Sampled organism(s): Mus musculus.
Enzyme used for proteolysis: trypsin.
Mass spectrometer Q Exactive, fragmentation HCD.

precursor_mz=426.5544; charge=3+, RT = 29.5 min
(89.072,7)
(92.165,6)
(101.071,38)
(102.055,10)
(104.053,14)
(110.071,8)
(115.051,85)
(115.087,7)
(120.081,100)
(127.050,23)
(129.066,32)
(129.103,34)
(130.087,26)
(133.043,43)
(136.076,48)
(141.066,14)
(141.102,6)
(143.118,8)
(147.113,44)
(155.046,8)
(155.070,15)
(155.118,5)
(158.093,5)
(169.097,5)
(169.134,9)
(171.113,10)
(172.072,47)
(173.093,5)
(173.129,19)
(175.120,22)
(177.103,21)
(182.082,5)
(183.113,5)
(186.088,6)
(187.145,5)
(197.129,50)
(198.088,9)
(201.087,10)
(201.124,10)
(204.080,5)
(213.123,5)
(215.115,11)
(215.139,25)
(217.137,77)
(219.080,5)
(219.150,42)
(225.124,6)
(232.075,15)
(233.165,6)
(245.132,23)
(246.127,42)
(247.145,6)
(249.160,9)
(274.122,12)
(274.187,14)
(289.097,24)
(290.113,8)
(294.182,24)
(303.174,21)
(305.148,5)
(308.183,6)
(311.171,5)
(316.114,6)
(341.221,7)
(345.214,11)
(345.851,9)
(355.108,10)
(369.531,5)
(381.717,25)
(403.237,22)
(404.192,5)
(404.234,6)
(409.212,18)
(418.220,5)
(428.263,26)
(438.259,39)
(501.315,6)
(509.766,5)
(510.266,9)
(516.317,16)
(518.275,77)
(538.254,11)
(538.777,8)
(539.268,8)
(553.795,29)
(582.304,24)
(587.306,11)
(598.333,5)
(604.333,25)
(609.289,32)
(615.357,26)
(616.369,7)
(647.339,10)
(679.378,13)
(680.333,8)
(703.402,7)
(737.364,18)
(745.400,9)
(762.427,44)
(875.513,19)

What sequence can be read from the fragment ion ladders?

Precursor m/z 426.5544 at 3+ works out to 1276.641 Da neutral mass.

y series, reading in from the C-terminus, initial value water plus a proton (19.018):
y1 147.113: +128.095 = K
y3 345.214: +198.101 = perhaps P + T (order unknown)
y4 501.315: +156.101 = R
y5 615.357: +114.042 = N
y6 762.427: +147.070 = F
y7 875.513: +113.086 = L/I
Delta mass, final y ion to intact peptide (MH+): 402.14 = a stretch of undetermined residues

The b series is read from the N-terminus and starts from a proton (1.007):
b 115.051: +114.044 = tentatively N, or G + G
b 172.072: +57.021 = G

The complement of y 875.513 lies 231.07 from b 172.072: perhaps A + C(+57.02) (order unknown)

These steps get as far as [114.044]G[231.07]LFNR[198.101]K, leaving the gaps open. Leu and Ile weigh the same, so both are written L.

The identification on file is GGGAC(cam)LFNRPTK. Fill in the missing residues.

- GG: calculated 114.043, observed 114.044
- AC(cam): calculated 231.068, observed 231.07
- PT: calculated 198.100, observed 198.101
Total: 1276.635 Da calculated, 1276.641 Da from the precursor.

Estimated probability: 99%
Assigned peaks:
y1 147.113
y3 345.214
y4 501.315
y5 615.357
y5²⁺ 308.183
y6 762.427
y6²⁺ 381.717
y7 875.513
y7²⁺ 438.259
y8²⁺ 518.275
y9²⁺ 553.795
y9³⁺ 369.531
y10²⁺ 582.304
b2 115.051
b3 172.072
y1-H2O 129.103
y1-NH3 130.087
y5-NH3 598.333
y6-NH3 745.400
y8-NH3²⁺ 509.766
internal GGA 186.088
internal GAC(cam) 289.097
internal FNR 418.220
F immonium 120.081
C(cam) immonium 133.043